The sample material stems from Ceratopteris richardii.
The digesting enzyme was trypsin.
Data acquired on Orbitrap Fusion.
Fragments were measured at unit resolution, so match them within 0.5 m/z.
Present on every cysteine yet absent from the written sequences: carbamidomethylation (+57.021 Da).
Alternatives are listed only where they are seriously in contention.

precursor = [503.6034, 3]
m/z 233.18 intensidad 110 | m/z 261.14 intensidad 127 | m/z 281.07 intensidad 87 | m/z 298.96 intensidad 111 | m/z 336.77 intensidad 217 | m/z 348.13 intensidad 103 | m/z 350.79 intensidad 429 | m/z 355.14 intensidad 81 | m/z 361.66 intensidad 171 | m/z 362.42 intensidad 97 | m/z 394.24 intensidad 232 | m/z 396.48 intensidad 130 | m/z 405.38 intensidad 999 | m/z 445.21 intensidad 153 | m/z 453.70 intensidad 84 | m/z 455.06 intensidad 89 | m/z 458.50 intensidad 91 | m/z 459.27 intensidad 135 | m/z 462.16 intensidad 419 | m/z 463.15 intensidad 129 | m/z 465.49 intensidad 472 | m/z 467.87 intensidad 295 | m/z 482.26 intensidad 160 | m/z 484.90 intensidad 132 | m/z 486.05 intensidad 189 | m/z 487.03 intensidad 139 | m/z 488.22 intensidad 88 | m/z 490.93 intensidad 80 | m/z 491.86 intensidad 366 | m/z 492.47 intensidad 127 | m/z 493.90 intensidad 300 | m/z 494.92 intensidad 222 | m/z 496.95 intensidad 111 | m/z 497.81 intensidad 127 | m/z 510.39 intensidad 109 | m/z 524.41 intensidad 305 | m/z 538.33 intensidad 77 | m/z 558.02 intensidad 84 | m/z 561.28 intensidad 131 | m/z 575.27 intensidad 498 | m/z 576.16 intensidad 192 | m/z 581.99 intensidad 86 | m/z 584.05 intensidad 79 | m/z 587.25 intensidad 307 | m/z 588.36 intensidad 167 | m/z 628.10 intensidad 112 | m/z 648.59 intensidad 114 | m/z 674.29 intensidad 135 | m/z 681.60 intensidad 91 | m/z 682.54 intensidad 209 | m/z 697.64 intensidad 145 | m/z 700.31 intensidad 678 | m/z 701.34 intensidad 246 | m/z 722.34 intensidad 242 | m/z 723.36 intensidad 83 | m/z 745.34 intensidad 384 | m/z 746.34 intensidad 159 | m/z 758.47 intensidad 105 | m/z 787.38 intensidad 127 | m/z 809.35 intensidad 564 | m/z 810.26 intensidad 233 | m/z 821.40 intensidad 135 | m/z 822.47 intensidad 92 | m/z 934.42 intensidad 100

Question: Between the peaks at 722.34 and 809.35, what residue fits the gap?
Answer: gap=87.01; residue=serine (S); residue mass=87.03

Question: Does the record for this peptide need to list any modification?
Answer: No modifications to list.

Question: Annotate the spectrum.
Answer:
m/z 261.14: y2 +NK
m/z 348.13: y3 +S
m/z 462.16: y4 +N
m/z 575.27: y5 +I
m/z 722.34: y6 +F
m/z 361.66: y6++
m/z 809.35: y7 +S
m/z 405.38: y7++
m/z 587.25: b5
m/z 700.31: b6 +I
m/z 350.79: b6++
m/z 787.38: b7 +S
m/z 394.24: b7++
m/z 934.42: b8 +F
m/z 467.87: b8++
m/z 524.41: b9++ +I
m/z 497.81: precursor-H2O+++
m/z 463.15: y4 isotope
m/z 576.16: y5 isotope
m/z 701.34: b6 isotope
m/z 723.36: y6 isotope
m/z 810.26: y7 isotope

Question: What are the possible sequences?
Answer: TKEDLISFINSNK
Conf.: 0.99

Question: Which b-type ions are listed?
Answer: b5, b6, b7, b8 and b9.

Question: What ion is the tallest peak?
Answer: Assignment for m/z 405.38: y7++, i.e. the last 7 residues (SFINSNK), charge 2+.

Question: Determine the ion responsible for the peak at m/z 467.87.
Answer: The peak at m/z 467.87 is assigned to b8++, which represents the first 8 residues (TKEDLISF), charge 2+.

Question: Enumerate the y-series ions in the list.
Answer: y2, y3, y4, y5, y6 and y7.